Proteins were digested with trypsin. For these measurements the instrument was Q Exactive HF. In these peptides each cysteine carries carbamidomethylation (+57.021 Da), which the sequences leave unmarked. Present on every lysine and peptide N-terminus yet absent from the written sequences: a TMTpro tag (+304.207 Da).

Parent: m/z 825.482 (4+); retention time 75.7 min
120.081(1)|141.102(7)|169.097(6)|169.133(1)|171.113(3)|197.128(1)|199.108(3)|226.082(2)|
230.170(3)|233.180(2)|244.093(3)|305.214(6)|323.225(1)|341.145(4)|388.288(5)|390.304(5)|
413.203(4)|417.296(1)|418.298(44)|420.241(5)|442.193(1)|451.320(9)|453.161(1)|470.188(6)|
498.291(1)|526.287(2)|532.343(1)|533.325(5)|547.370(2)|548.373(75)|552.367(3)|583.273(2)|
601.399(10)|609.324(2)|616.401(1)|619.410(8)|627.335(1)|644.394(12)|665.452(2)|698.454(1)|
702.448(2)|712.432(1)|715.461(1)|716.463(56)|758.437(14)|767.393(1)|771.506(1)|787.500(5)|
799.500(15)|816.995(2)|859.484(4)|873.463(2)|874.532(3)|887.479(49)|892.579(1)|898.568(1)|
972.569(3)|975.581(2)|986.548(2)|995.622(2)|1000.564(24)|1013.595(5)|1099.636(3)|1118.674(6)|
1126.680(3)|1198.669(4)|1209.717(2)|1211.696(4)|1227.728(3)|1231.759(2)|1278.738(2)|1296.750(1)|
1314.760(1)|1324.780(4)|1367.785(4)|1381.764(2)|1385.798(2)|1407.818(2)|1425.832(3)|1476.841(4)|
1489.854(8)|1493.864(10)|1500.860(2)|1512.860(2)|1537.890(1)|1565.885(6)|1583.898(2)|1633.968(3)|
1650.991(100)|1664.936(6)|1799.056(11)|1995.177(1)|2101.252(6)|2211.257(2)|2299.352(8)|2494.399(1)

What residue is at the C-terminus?
The residue is lysine (K).

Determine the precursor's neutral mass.
First m/z − 1.00728, then × 4: 3297.899 Da.

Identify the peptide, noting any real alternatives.
IPENEIPTPAKPVTDLTSAPAPK (confidence 99%)

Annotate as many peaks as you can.
548.373 [y2]; 716.463 [y4]; 887.479 [b5]; 418.298 [b1]; 1000.564 [b6]; 799.500 [int. PTPAK]; 758.437 [b4]; 644.394 [b3]; 1799.056 [b11]; 601.399 [y3-H2O]; 451.320 [y1]; 619.410 [y3]; 2299.352 [y17]; 141.102 [int. PA-CO]; 470.188 [int. PENE]; 169.097 [int. PA]; 2101.252 [y15]; 305.214 [tag ion]; 390.304 [a1]; 787.500 [y5]; 341.145 [int. PEN]; 1198.669 [b8]; 413.203 [int. PVTD]; 859.484 [a5]; 199.108 [int. PT]; 874.532 [y6]; 244.093 [int. EN]; 972.569 [a6]; 171.113 [int. PT-CO]; 2211.257 [b15]; 1385.798 [y11-H2O]; 583.273 [int. PENEI]; 975.581 [y7]; 526.287 [int. PVTDL]; 702.448 [int. TPAK]; 1500.860 [y12]; 226.082 [int. EN-H2O]; 1995.177 [b13]; 627.335 [int. PVTDLT]; 197.128 [int. PV]; 898.568 [int. PAKPVT]; 2494.399 [b18-H2O]; 616.401 [a3]; 698.454 [y4-H2O]; 169.133 [int. PV-CO]

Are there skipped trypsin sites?
Missed cleavages: none.

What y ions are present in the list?
y1, y2, y3, y4, y5, y6, y7, y12, y15 and y17.

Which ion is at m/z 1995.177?
m/z 1995.177 is assigned as b13, that is, the first 13 residues (IPENEIPTPAKPV), charge 1+.

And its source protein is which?
Intersectin-1 (Itsn1, Q9WVE9), residues 796 to 818.